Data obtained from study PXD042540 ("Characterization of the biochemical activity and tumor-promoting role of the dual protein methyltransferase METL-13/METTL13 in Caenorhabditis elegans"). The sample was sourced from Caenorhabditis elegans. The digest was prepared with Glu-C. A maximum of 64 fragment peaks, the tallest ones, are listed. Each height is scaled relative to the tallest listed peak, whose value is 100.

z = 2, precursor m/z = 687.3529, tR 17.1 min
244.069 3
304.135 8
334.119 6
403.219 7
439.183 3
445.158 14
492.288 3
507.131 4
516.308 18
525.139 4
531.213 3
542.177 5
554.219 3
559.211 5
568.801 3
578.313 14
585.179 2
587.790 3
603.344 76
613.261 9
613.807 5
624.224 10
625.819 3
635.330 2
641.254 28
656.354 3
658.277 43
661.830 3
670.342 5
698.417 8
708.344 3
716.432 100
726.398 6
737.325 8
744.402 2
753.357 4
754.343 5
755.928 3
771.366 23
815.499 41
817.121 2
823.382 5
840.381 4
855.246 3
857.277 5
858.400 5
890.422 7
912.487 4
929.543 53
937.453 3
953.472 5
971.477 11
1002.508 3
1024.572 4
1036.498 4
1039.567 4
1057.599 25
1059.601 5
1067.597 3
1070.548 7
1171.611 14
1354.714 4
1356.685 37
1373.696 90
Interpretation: DSNQNVISLVRE (secure)
Calculated mass: 1372.6947 Da; Bond coverage: 8 of 11; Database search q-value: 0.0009; Organism: Caenorhabditis elegans; Residues the ladder does not order: D1-N3, R11-E12
Fragment ions: y4 516.308 | a5 531.213 | b5-NH3 542.177 | b5 559.211 | y5 603.344 | b6-NH3 641.254 | b6 658.277 | y6-H2O 698.417 | y6 716.432 | b7-H2O 753.357 | b7-NH3 754.343 | b7 771.366 | y7 815.499 | b8-H2O 840.381 | b8 858.400 | y8 929.543 | b9-H2O 953.472 | b9 971.477 | y9 1057.599 | b10 1070.548 | precursor 1373.696